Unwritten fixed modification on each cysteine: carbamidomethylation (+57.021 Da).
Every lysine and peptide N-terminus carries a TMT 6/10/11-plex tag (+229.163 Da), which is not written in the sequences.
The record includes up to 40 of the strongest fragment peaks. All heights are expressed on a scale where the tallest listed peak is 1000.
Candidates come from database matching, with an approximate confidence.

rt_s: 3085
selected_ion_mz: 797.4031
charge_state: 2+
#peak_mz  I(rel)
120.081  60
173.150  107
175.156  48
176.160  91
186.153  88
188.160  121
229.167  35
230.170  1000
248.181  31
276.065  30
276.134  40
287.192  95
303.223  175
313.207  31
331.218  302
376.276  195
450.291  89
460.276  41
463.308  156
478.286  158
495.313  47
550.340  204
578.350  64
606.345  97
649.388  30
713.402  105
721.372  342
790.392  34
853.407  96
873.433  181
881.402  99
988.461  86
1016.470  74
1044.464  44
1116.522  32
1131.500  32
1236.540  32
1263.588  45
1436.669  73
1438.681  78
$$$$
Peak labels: y1 +K = 376.276, y2 +S = 463.308, y3 +S = 550.340, y4 +Y = 713.402, y5 +C = 873.433, y6 +D = 988.461, y7 +Q = 1116.522, y8 +F = 1263.588, b1 +T = 331.218, b2 +F = 478.286, b3 +Q = 606.345, b4 +D = 721.372, b5 +C = 881.402, b6 +Y = 1044.464, b7 +S = 1131.500, b2-H2O = 460.276, a1 = 303.223, a2 = 450.291, a3 = 578.350, a5 = 853.407, a6 = 1016.470, internal DC = 276.065, internal FQ = 276.134, imm(F) = 120.081, whole tag = 230.170
Shortlist: {"TFQDCYSSK": 0.99}
Mods: only the fixed ones
Elemental formula: C64[13C]8H110N14[15N]2O22S
Precursor mass error: +0.4 ppm
Bonds covered: 8 of 8
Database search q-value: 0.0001
Precursor neutral mass: 1592.792 Da

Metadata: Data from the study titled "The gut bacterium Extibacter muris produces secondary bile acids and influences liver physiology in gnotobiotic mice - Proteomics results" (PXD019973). Sampled organism(s): Mus musculus. Sample details: material: liver. Protease used: trypsin. Note that the instrument was Q Exactive HF.